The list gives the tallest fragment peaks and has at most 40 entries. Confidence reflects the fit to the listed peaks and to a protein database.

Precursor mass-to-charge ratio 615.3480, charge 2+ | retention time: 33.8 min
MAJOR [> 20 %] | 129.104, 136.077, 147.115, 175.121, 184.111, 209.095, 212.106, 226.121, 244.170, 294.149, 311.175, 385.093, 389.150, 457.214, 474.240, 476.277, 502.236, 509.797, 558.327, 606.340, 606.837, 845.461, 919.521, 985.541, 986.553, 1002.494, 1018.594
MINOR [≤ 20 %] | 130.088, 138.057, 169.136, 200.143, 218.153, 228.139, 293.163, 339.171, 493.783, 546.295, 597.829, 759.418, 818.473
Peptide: NPVTDKVSLEK
Estimated confidence: high, 99%
Modifications: none
Elemental formula: C53H92N14O19
Precursor mass error: +12.3 ppm
Intensity explained: 44%
Cleavages seen: 6 of 10
Measured neutral mass: 1228.681 Da
Residues the ladder does not order: D5-V7, S8-E10
Labelled peaks:
y1-18: 129.104
y10^2: 558.327
y8: 919.521
parent-17^2: 606.837
y1: 147.115
b3: 311.175
b2: 212.106
b3-17: 294.149
parent-18^2: 606.340
a2: 184.111
y9: 1018.594
y9^2: 509.797
y4: 476.277
y1-17: 130.088
y7: 818.473
b3-18: 293.163

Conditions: Conditions of this sample: material: bacterial cells; medium: meat simulation medium; time: exponential growth phase. Enzymatic digestion was performed using trypsin. Mass spectrometer Q Exactive HF-X, fragmentation HCD.